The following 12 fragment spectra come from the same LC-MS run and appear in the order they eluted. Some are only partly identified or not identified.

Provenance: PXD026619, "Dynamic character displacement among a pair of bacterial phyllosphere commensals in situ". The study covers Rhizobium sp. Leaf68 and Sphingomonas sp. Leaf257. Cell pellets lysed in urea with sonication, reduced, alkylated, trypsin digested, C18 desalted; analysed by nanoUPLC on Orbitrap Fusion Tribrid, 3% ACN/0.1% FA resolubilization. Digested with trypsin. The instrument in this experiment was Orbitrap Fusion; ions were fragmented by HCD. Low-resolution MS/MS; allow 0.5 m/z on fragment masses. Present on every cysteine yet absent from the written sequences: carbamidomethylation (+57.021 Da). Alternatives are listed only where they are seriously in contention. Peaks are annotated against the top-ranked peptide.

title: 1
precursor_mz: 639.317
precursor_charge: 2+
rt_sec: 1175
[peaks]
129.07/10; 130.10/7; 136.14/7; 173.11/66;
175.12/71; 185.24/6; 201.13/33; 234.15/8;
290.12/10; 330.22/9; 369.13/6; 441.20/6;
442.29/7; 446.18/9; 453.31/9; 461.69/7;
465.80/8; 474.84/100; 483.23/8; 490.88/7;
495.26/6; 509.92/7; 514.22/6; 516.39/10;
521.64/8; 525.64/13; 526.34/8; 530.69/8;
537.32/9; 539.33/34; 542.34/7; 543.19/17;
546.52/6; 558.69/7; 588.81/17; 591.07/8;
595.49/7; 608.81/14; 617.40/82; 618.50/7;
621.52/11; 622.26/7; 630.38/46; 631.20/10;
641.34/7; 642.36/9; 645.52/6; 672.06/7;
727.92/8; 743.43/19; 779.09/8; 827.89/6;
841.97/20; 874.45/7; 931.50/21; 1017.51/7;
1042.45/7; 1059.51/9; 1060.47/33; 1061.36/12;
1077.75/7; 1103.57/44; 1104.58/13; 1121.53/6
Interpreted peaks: 175.12 = y1, 290.12 = y2, 474.84 = y8^2, 539.33 = y9^2, 588.81 = y10^2, 201.13 = b2, 330.22 = b3, 1103.57 = b10, 542.34 = y4-H2O, 641.34 = y5-H2O, 642.36 = y5-NH3, 743.43 = y6-NH3, 874.45 = y7-NH3, 931.50 = y8-NH3, 1059.51 = y9-H2O, 1060.47 = y9-NH3, 369.13 = b4-H2O, 173.11 = a2, 446.18 = y3 or y7^2, 543.19 = y4-NH3 or b10-H2O^2, 630.38 = p-H2O^2, 1061.36 = y9-NH3 M+1, 1104.58 = b10 M+1
Suggested sequence: TVEGMTVNRDR
Probability: 95%
Other possibilities: nothing close
Intensity explained: 60%
Bond coverage: 5 of 10
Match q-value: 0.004

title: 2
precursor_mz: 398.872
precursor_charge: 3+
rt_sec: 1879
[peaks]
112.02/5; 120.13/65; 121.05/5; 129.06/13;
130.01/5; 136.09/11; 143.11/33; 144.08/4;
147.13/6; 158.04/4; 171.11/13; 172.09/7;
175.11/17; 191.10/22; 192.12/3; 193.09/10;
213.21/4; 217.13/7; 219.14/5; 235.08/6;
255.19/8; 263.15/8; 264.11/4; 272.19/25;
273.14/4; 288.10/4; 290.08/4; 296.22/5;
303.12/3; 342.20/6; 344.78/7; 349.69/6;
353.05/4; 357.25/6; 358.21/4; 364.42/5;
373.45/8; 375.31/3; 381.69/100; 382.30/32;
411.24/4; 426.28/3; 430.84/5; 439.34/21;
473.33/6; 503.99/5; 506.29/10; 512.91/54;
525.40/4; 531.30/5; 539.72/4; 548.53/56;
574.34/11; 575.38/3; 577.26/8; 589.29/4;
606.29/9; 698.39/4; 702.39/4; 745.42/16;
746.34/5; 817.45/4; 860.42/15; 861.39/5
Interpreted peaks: 175.11 = y1, 272.19 = y2, 381.69 = y6^2, 439.34 = y7^2, 512.91 = y8^2, 548.53 = y9^2, 171.11 = b2, 574.34 = y4-NH3, 745.42 = y6-NH3, 860.42 = y7-NH3, 143.11 = a2, 120.13 = immonium F, 136.09 = immonium Y, 575.38 = y4-NH3 M+1, 746.34 = y6-NH3 M+1, 861.39 = y7-NH3 M+1
Suggested sequence: VAFDGNYRPR
Probability: 99%
Other possibilities: nothing close
Intensity explained: 59%
Bond coverage: 6 of 9
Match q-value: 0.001

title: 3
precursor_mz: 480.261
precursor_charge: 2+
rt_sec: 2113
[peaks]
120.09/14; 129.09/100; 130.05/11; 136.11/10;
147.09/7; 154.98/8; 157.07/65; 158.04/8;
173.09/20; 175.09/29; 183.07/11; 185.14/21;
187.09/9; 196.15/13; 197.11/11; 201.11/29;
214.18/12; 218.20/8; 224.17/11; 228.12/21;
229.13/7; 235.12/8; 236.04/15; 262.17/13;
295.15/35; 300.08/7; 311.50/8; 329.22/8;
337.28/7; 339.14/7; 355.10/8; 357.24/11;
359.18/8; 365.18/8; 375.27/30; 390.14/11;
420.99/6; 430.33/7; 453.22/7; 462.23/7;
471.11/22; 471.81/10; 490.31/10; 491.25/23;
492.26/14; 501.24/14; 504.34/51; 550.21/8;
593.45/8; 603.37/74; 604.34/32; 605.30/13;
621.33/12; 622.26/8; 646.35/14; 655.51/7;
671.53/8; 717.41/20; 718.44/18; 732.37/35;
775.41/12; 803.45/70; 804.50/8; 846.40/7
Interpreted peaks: 175.09 = y1, 262.17 = y2, 375.27 = y3, 504.34 = y4, 603.37 = y5, 732.37 = y6, 803.45 = y7, 157.07 = b2, 228.12 = b3, 357.24 = b4, 339.14 = b4-H2O, 129.09 = a2, 329.22 = a4, 604.34 = y5 M+1, 804.50 = y7 M+1
Suggested sequence: GVAEVELSR
Probability: 98%
Other possibilities: nothing close
Intensity explained: 49%
Bond coverage: 7 of 8
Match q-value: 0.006

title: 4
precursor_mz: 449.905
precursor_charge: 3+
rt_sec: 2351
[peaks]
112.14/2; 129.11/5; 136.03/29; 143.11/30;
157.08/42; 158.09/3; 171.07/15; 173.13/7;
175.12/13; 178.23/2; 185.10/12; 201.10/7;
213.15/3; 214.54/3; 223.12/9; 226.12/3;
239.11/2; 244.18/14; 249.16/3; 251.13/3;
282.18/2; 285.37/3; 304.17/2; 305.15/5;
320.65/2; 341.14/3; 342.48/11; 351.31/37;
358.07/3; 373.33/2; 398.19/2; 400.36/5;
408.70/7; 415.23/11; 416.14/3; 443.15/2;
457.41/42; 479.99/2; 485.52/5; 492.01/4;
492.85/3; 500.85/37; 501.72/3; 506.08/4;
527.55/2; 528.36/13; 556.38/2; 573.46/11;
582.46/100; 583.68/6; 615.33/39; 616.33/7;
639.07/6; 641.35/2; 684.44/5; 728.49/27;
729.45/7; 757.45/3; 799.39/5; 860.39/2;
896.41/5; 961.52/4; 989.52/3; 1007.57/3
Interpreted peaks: 175.12 = y1, 304.17 = y2, 573.46 = y4, 351.31 = y5^2, 408.70 = y6^2, 457.41 = y7^2, 500.85 = y8^2, 582.46 = y9^2, 639.07 = y10^2, 185.10 = b2, 342.48 = y5-H2O^2, 157.08 = a2 or y1-H2O, 136.03 = immonium Y
Suggested sequence: ALYSPDQLRER
Probability: 99%
Other possibilities: nothing close
Intensity explained: 53%
Bond coverage: 9 of 10
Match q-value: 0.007

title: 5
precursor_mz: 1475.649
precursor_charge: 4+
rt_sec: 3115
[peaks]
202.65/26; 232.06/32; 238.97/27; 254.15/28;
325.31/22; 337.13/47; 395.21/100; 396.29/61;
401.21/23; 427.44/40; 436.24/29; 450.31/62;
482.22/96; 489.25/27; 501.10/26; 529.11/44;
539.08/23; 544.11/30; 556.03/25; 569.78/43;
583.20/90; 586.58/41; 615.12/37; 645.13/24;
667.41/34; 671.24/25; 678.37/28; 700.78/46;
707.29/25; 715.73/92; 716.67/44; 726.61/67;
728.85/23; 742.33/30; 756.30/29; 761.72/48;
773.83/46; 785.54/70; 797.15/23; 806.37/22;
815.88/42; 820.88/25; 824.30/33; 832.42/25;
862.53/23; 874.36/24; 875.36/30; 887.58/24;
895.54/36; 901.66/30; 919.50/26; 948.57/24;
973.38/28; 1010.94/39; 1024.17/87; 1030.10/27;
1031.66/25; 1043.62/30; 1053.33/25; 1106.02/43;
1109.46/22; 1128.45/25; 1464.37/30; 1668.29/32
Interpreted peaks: none
Suggested sequence: not identified

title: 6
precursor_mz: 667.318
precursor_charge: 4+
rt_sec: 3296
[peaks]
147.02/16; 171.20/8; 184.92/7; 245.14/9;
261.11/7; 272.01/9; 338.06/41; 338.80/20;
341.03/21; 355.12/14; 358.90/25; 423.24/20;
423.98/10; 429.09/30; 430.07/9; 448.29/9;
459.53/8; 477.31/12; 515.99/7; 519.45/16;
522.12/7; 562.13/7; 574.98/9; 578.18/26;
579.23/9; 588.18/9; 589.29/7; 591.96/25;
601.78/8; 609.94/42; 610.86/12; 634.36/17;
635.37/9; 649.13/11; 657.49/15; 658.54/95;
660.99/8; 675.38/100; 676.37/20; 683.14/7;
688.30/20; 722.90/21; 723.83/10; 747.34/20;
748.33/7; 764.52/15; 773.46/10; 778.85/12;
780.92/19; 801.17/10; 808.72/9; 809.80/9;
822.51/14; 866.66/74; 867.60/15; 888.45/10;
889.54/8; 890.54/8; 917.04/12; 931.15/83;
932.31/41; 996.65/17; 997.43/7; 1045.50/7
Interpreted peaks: 477.31 = y4, 578.18 = y5, 675.38 = y6, 338.06 = y6^2, 609.94 = b10^2, 722.90 = b12^2, 515.99 = b13^3, 808.72 = b14^2, 866.66 = b15^2, 931.15 = b16^2, 996.65 = b17^2, 245.14 = y2-NH3, 764.52 = b13-H2O^2 or b20^3, 773.46 = b13^2 or y14-H2O^2, 579.23 = y5 M+1, 676.37 = y6 M+1
Suggested sequence: FRELDRDGNDIITADEMPTTNSR
Probability: 98%
Other possibilities: nothing close
Intensity explained: 41%
Bond coverage: 9 of 22
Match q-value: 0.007

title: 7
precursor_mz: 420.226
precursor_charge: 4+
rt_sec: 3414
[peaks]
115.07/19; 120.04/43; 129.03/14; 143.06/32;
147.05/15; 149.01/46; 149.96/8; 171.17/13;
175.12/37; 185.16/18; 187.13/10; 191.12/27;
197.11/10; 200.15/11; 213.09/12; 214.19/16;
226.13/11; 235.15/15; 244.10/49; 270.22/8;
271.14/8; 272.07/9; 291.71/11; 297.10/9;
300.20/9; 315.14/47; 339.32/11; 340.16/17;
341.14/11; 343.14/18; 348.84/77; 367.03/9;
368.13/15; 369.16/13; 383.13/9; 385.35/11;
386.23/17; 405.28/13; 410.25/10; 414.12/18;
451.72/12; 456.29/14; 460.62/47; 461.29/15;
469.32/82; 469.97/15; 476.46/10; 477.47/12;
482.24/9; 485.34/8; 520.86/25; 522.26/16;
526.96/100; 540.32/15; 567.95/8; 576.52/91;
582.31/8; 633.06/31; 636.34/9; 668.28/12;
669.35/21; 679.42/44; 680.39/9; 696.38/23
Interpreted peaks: 175.12 = y1, 696.38 = y5, 348.84 = y5^2, 469.32 = y7^2, 526.96 = y8^2, 576.52 = y9^2, 633.06 = y10^2, 143.06 = b2, 200.15 = b3, 315.14 = b4, 414.12 = b5, 540.32 = b11^2, 582.31 = y4-NH3, 297.10 = b4-H2O, 115.07 = a2, 386.23 = a5
Suggested sequence: AAGDVLVDQIPHMRR
Probability: 98%
Other possibilities: nothing close
Intensity explained: 44%
Bond coverage: 10 of 14
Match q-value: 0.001

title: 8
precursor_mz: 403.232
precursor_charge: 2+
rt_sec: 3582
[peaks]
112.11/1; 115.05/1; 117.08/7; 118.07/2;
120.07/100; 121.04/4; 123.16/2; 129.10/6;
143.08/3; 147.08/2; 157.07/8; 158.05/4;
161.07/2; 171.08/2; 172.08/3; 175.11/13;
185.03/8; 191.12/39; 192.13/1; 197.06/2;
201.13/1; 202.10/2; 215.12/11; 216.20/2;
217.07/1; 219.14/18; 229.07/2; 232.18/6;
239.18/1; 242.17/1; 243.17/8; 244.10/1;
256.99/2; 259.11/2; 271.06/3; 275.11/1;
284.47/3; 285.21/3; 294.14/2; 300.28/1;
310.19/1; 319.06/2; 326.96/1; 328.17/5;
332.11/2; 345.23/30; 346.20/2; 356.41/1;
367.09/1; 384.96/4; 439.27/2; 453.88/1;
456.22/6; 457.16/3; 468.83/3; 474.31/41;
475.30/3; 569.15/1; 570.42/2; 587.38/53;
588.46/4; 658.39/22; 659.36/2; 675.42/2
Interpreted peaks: 175.11 = y1, 232.18 = y2, 345.23 = y3, 474.31 = y4, 587.38 = y5, 658.39 = y6, 219.14 = b2, 157.07 = y1-H2O, 215.12 = y2-NH3, 328.17 = y3-NH3, 456.22 = y4-H2O, 191.12 = a2, 475.30 = y4 M+1, 588.46 = y5 M+1, 659.36 = y6 M+1
Suggested sequence: FAIELGR
Probability: 95%
Other possibilities: nothing close
Intensity explained: 54%
Bond coverage: 6 of 6
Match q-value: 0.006

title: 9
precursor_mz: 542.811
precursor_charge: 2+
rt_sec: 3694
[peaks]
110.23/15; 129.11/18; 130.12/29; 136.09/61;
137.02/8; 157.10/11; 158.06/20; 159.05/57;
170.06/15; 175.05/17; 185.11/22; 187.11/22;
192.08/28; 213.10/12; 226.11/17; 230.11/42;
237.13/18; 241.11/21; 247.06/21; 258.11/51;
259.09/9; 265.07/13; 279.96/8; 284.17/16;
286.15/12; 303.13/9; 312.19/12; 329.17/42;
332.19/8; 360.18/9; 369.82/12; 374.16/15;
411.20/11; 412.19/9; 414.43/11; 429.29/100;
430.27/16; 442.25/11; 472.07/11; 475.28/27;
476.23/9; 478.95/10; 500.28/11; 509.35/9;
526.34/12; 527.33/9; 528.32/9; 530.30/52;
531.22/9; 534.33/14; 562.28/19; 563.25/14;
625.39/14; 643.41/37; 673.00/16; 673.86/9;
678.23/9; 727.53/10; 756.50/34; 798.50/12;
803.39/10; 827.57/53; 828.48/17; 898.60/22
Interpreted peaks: 332.19 = y3, 429.29 = y4, 530.30 = y5, 643.41 = y6, 756.50 = y7, 827.57 = y8, 898.60 = y9, 258.11 = b2, 329.17 = b3, 442.25 = b4, 129.11 = y1-H2O, 130.12 = y1-NH3, 187.11 = y2-NH3, 625.39 = y6-H2O, 230.11 = a2, 414.43 = y8^2 or a4, 430.27 = y4 M+1, 531.22 = y5 M+1, 828.48 = y8 M+1
Suggested sequence: WAALLTPQGK
Probability: 99%
Other possibilities: nothing close
Intensity explained: 46%
Bond coverage: 7 of 9
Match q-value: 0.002

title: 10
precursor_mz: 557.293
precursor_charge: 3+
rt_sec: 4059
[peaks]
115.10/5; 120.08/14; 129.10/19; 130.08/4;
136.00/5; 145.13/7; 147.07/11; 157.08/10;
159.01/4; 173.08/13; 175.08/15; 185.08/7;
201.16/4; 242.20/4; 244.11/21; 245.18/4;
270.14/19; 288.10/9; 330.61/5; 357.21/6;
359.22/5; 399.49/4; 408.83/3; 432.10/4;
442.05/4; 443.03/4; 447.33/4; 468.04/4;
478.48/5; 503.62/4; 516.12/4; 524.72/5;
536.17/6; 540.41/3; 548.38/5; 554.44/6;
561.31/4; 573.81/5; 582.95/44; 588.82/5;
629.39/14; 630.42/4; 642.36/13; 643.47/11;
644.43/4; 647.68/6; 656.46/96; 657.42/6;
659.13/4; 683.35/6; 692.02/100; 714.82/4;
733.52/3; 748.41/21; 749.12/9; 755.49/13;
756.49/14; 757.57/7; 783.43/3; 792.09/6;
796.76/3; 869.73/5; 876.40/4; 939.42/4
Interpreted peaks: 447.33 = y7^2, 554.44 = y9^2, 582.95 = y10^2, 656.46 = y11^2, 692.02 = y12^2, 792.09 = y14^2, 288.10 = b3, 359.22 = b4, 642.36 = y5-NH3, 270.14 = b3-H2O, 147.07 = a2, 157.08 = b2-H2O or y1-H2O, 175.08 = y1 or b2, 748.41 = y13^2 or b14^2, 120.08 = immonium F, 136.00 = immonium Y
Suggested sequence: SSLAFGTLYAEAQRR
Probability: 99%
Other possibilities: nothing close
Intensity explained: 56%
Bond coverage: 6 of 14
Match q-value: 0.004

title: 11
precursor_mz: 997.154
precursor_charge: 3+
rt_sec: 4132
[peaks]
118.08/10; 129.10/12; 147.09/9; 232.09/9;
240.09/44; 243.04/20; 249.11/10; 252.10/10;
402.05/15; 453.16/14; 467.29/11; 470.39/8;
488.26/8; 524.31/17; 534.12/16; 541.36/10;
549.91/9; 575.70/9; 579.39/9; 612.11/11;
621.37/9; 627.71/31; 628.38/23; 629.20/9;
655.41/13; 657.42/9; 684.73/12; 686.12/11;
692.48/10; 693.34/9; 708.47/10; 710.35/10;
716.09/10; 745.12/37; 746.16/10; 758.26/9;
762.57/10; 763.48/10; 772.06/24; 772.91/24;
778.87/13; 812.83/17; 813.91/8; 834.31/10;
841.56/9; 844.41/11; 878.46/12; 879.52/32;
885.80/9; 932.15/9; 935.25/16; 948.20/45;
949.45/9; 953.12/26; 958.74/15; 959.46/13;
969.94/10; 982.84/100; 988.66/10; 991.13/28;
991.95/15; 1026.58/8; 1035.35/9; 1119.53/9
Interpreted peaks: none
Suggested sequence: no peptide assigned

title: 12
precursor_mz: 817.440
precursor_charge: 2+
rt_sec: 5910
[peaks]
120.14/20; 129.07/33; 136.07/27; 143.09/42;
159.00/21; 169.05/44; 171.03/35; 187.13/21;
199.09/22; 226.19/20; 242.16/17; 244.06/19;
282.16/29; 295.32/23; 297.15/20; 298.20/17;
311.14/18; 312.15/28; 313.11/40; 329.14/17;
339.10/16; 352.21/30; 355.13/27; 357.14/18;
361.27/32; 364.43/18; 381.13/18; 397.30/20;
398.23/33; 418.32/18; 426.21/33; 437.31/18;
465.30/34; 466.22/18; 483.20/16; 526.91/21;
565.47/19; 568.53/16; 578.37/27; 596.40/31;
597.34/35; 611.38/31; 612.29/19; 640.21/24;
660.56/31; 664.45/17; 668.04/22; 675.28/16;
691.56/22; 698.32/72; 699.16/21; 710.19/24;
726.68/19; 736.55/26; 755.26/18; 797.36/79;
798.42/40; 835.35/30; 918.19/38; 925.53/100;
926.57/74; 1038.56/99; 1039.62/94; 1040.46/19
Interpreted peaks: 361.27 = y2, 611.38 = y4, 698.32 = y5, 797.36 = y6, 925.53 = y7, 1038.56 = y8, 660.56 = y11^2, 171.03 = b2, 483.20 = b6, 596.40 = b7, 297.15 = b4-H2O, 465.30 = b6-H2O, 578.37 = b7-H2O, 143.09 = a2, 136.07 = immonium Y, 159.00 = immonium W, 699.16 = y5 M+1, 798.42 = y6 M+1, 926.57 = y7 M+1
Suggested sequence: GLSGPAILQVSSYWR
Probability: 99%
Other possibilities: nothing close
Intensity explained: 43%
Bond coverage: 9 of 14
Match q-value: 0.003